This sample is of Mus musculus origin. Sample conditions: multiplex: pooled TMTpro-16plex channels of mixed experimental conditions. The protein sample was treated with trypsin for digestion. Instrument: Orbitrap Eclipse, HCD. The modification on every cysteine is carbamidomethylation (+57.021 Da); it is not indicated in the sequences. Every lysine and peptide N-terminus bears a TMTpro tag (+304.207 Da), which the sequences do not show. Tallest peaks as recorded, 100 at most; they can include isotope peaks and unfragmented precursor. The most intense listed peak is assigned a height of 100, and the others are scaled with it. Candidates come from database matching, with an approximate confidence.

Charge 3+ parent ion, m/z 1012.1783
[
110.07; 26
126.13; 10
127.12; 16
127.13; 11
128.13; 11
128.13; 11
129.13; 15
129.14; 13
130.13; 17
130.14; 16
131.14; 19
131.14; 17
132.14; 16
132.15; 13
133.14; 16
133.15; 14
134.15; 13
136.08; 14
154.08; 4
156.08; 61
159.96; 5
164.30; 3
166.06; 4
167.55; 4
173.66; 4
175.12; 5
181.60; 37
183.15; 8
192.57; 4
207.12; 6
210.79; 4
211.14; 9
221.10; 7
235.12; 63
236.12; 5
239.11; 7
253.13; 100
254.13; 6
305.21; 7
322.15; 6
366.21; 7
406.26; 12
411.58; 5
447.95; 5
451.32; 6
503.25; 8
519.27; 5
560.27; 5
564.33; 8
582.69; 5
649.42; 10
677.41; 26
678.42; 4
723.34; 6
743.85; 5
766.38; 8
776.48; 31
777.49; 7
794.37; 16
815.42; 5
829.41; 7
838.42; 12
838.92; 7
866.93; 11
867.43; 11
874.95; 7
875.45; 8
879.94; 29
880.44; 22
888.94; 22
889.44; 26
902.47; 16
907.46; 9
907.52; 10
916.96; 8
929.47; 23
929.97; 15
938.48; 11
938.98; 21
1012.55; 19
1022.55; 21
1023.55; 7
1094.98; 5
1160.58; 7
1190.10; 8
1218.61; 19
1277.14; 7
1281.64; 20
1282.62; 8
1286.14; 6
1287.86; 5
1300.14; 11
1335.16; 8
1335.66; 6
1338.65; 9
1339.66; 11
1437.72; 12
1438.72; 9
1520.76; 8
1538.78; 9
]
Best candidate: TTGIVMDSGDGVTHTVPIYEGYALPH [99%]
Modified residues: only the fixed ones
Intensity explained: 76%
Bonds covered: 16 of 25
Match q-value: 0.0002
Order not shown by the fragments: T2-G3, S8-D10, P17-A23
Marked peaks: 110.07: imm H; 126.13: reporter ion; 127.12: reporter ion; 127.13: reporter ion; 128.13: reporter ion; 128.13: reporter ion; 129.13: reporter ion; 129.14: reporter ion; 130.13: reporter ion; 130.14: reporter ion; 131.14: reporter ion; 131.14: reporter ion; 132.14: reporter ion; 132.15: reporter ion; 133.14: reporter ion; 133.15: reporter ion; 134.15: reporter ion; 136.08: imm Y; 156.08: y1; 183.15: internal PI-CO; 211.14: internal PI; 221.10: internal TH-H2O; 235.12: y2-H2O; 236.12: y2-H2O M+1; 239.11: internal TH; 253.13: y2; 254.13: y2 M+1; 305.21: cleaved tag; 366.21: y3; 406.26: b1; 503.25: internal PIYE; 560.27: internal PIYEG; 564.33: b3; 649.42: a4; 677.41: b4; 678.42: b4 M+1; 723.34: internal PIYEGY; 776.48: b5; 777.49: b5 M+1; 829.41: b14-H2O²⁺; 838.42: b14²⁺; 838.92: b14²⁺ M+1; 879.94: b15-H2O²⁺; 880.44: b15-H2O²⁺ M+1; 888.94: b15²⁺; 889.44: b15²⁺ M+1; 907.52: b6; 929.47: b16-H2O²⁺; 929.97: b16-H2O²⁺ M+1; 938.48: b16²⁺; 938.98: b16²⁺ M+1; 1022.55: b7; 1023.55: b7 M+1; 1281.64: b10; 1335.16: b23²⁺; 1335.66: b23²⁺ M+1; 1338.65: b11; 1339.66: b11 M+1; 1437.72: b12; 1438.72: b12 M+1; 1520.76: b13-H2O; 1538.78: b13